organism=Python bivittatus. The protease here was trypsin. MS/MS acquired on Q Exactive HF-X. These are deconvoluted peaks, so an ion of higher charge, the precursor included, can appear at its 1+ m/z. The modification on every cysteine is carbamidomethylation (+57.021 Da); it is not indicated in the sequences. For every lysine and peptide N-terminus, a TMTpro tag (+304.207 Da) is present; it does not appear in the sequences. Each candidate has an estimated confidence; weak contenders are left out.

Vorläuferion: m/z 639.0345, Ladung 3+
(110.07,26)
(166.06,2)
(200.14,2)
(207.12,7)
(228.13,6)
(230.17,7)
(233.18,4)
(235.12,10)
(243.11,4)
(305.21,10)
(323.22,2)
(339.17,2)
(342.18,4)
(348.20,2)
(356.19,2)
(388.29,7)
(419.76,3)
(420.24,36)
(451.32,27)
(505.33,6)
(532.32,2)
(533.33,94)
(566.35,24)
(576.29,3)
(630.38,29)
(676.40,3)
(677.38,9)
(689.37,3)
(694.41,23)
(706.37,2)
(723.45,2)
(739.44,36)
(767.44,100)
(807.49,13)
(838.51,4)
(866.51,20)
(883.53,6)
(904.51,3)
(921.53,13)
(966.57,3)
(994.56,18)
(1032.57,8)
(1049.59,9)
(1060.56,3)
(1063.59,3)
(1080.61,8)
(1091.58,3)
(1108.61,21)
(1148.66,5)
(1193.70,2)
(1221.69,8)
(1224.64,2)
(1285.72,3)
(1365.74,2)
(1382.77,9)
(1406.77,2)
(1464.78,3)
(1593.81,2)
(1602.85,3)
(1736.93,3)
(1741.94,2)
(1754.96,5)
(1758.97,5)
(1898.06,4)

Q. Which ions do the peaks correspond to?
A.
| m/z | ion |
|---|---|
| 110.07 | H immonium |
| 200.14 | internal-VQ-CO |
| 207.12 | internal-PH-CO |
| 228.13 | internal-VQ |
| 235.12 | internal-PH |
| 243.11 | internal-QN |
| 305.21 | cleaved tag |
| 342.18 | internal-VQN |
| 348.20 | internal-IPH |
| 356.19 | internal-QNL |
| 420.24 | b(1) |
| 451.32 | y(1) |
| 505.33 | a(2) |
| 533.33 | b(2) |
| 566.35 | y(2) |
| 576.29 | internal-PHVQN |
| 630.38 | b(3) |
| 676.40 | y(3)-H2O |
| 677.38 | y(3)-NH3 |
| 689.37 | internal-PHVQNL |
| 694.41 | y(3) |
| 739.44 | a(4) |
| 767.44 | b(4) |
| 807.49 | y(4) |
| 838.51 | a(5) |
| 866.51 | b(5) |
| 904.51 | y(5)-NH3 |
| 921.53 | y(5) |
| 966.57 | a(6) |
| 994.56 | b(6) |
| 1032.57 | y(6)-NH3 |
| 1049.59 | y(6) |
| 1080.61 | a(7) |
| 1091.58 | b(7)-NH3 |
| 1108.61 | b(7) |
| 1148.66 | y(7) |
| 1193.70 | a(8) |
| 1221.69 | b(8) |
| 1285.72 | y(8) |
| 1365.74 | y(9)-NH3 |
| 1382.77 | y(9) |
| 1464.78 | b(10) |

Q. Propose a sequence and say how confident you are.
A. DIPHVQNLQDK - very strong

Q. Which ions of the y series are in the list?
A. y1, y2, y3, y4, y5, y6, y7, y8 and y9.